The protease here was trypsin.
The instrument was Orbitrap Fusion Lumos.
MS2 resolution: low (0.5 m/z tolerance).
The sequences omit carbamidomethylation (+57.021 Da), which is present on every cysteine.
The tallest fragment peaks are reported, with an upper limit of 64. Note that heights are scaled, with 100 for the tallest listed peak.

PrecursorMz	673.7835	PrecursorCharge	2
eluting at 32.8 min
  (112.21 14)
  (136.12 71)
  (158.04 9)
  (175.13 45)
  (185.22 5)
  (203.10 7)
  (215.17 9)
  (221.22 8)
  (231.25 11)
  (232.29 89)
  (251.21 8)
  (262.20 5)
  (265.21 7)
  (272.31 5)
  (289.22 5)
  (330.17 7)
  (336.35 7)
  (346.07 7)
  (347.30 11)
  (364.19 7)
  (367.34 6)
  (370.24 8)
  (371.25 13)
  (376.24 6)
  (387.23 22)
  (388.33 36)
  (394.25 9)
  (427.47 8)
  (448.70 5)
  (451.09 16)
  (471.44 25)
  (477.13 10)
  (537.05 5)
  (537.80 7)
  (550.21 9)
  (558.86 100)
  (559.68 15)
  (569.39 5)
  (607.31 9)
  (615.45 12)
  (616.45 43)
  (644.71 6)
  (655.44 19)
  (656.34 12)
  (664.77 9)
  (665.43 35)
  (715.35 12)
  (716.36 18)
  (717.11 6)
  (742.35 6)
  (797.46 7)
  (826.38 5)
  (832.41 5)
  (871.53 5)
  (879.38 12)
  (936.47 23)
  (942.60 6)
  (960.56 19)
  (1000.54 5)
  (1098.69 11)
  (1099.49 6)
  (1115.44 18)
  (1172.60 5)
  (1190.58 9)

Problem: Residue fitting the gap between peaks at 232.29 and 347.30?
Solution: The residue matching the gap of 115.01 is aspartate (D), residue mass 115.03.

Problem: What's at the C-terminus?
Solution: Arginine, written R.

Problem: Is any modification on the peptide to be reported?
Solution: Negative.

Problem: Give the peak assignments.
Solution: y1 at 175.13 | y2 at 232.29 | y3 at 347.30 | y5²⁺ at 289.22 | y7 at 797.46 | y8 at 960.56 | y10 at 1190.58 | b2 at 272.31 | b3 at 387.23 | b4 at 550.21 | b5 at 607.31 | b7 at 871.53 | b8 at 1000.54 | b9 at 1115.44 | y1-NH3 at 158.04 | y2-NH3 at 215.17 | y3-NH3 at 330.17 | y8-H2O at 942.60 | b3-NH3 at 370.24 | a6 at 742.35 | precursor-H2O²⁺ at 664.77 | imm. Y at 136.12

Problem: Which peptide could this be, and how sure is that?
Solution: RDDYGYTEDGR
Posterior probability: 99%

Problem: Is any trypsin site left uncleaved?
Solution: Cleavage was missed after R1, for a total of 1.

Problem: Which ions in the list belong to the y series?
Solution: y1, y2, y3, y5, y7, y8 and y10.